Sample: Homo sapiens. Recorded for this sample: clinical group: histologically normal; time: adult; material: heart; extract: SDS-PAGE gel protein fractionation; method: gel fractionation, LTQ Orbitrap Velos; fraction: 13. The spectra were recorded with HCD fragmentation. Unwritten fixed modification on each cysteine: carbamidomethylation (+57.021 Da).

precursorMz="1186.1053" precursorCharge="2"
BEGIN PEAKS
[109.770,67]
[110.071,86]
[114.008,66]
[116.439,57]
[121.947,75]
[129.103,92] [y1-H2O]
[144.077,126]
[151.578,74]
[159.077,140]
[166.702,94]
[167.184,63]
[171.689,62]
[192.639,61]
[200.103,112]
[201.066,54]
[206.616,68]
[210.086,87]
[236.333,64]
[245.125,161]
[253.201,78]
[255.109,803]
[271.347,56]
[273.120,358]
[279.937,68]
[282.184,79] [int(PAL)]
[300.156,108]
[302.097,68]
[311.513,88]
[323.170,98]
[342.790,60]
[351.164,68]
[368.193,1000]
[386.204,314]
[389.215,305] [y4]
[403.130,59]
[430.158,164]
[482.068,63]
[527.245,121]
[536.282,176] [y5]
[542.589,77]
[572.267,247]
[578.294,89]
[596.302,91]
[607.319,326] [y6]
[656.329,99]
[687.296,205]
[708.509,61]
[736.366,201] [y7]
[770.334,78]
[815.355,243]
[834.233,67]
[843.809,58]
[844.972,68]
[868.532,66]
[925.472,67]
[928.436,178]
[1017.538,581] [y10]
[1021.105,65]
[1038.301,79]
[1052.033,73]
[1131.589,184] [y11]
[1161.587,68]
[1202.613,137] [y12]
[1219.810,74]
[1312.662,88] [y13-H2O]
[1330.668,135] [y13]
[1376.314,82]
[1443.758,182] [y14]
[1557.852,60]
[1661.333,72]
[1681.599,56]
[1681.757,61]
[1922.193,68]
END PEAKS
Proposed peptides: {"(carb)-KGTLEDQIIQANPALEAFGNAK": "75%", "K(carb)GTLEDQIIQANPALEAFGNAK": "15%"}
The fragments leave the site open.